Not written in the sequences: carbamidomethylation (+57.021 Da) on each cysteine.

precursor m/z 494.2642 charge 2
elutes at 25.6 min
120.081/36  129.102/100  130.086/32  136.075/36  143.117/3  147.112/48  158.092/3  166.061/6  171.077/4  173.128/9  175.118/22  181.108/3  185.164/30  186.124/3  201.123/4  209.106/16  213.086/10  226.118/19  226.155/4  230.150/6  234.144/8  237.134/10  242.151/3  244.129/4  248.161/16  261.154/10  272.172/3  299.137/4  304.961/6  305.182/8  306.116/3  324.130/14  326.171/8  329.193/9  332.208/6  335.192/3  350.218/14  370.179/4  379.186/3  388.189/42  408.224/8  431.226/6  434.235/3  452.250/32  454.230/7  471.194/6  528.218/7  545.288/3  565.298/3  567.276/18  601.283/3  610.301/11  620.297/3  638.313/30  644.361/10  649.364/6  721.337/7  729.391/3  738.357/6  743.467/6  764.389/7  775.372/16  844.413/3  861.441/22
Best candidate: LVHAN[Deamidated]FGTK
ID confidence: almost certain
Mods: deamidation on N5
Molecular formula: C45H70N12O13
Calculated monoisotopic mass: 986.5185 Da
Mass error: -4.7 ppm
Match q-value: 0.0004
Source protein: Transferrin receptor protein 1 (Tfrc, Q62351)
Location: 234-242
Taxon: Mus musculus
Annotation:
120.081	Imm-F
129.102	y1-H2O
130.086	y1-NH3
147.112	y1
185.164	a2
230.150	y2-H2O
237.134	int. VH
248.161	y2
305.182	y3
324.130	int. HAN[Deamidated]
332.208	b3-H2O
350.218	b3
379.186	y7-H2O++
388.189	y7++
434.235	y4-H2O
452.250	y4
567.276	y5
620.297	y6-H2O
638.313	y6
775.372	y7

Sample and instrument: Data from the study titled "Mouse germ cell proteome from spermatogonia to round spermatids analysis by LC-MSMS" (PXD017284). The sample under study is from Mus musculus. Sample conditions: material: male germ cells; fraction: fraction 3. The protein sample was treated with trypsin for digestion. The instrument was Q Exactive HF, and the fragmentation method was HCD.